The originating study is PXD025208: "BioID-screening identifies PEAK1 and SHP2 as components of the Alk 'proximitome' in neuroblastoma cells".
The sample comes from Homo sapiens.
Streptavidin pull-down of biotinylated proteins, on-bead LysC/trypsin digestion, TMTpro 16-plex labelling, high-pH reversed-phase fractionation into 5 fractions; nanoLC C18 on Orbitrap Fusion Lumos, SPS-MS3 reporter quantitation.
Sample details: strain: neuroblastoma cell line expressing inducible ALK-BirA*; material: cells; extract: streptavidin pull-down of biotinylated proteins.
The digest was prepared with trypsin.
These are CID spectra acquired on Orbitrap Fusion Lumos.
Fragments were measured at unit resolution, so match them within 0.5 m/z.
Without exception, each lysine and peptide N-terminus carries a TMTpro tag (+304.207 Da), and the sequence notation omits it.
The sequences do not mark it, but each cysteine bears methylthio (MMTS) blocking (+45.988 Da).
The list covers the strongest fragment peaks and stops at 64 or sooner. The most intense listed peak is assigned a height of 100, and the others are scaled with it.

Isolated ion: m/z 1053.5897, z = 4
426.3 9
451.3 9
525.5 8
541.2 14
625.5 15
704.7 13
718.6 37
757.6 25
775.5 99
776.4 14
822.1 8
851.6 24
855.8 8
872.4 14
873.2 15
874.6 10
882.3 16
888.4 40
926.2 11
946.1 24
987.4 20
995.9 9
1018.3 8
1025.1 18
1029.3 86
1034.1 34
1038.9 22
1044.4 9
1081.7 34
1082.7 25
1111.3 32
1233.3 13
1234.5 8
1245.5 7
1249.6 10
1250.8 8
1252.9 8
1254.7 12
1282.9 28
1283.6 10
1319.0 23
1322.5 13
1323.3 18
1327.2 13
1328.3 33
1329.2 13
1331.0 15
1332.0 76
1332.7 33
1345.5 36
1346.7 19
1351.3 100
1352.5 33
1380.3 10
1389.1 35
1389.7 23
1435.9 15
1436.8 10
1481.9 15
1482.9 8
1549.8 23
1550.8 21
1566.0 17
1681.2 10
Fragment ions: 426.3 = b2++, 451.3 = y1, 525.5 = b4++, 625.5 = b6++, 718.6 = b7++, 757.6 = y5++, 775.5 = b8++, 851.6 = b2, 855.8 = y13+++, 874.6 = b10++, 888.4 = y14+++, 926.2 = y15+++, 946.1 = y8++, 995.9 = b11++, 1044.4 = b18+++, 1081.7 = y4, 1082.7 = y4 isotope, 1111.3 = y11++, 1249.6 = b6, 1250.8 = b6 isotope, 1254.7 = b21+++, 1283.6 = y13++, 1332.0 = y14++, 1389.1 = y15++, 1435.9 = b7, 1436.8 = b7 isotope, 1481.9 = y16++, 1549.8 = b8, 1550.8 = b8 isotope, 1566.0 = b18++, 1681.2 = y20++
Suggested sequence: NKPTSLWNPTY[Phospho]GSWFTEKPTKK
Confidence: high, 95%
PTMs: phosphorylation on Y11
Theoretical neutral mass: 4210.3299 Da
Precursor error: -0.0 ppm
Backbone bonds with an ion: 12 of 21
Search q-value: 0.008
Taxon: Homo sapiens
Neutral mass: 4210.330 Da
Stretches of unproven order: N1-K2, P3-T4, S5-L6, G12-W14, F15-E17, P19-K21